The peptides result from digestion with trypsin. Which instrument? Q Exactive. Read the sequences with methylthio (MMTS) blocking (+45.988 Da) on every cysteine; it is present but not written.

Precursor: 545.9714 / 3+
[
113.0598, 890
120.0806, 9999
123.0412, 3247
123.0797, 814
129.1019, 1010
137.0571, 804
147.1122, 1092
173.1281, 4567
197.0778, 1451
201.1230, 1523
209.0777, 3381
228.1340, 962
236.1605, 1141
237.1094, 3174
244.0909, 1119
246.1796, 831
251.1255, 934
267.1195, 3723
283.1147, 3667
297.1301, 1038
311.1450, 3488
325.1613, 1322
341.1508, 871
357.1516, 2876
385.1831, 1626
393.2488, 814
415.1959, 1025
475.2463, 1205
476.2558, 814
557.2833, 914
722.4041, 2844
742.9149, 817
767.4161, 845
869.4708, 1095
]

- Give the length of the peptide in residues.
  Residue count: 14.

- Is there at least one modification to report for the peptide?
  Negative.

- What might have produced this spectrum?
  #1 SLLNEPLFSEIFVK, very strong, 99%

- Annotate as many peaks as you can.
  120.0806 imm. F, 129.1019 y1-H2O, 147.1122 y1, 173.1281 a2, 201.1230 b2, 246.1796 y2, 393.2488 y3, 557.2833 b5, 722.4041 y6, 767.4161 b7, 869.4708 y7

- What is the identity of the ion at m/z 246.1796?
  m/z: 246.1796 | Ion: y2 | Description: the last 2 residues (VK), charge 1+

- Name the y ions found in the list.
  y1, y2, y3, y6 and y7.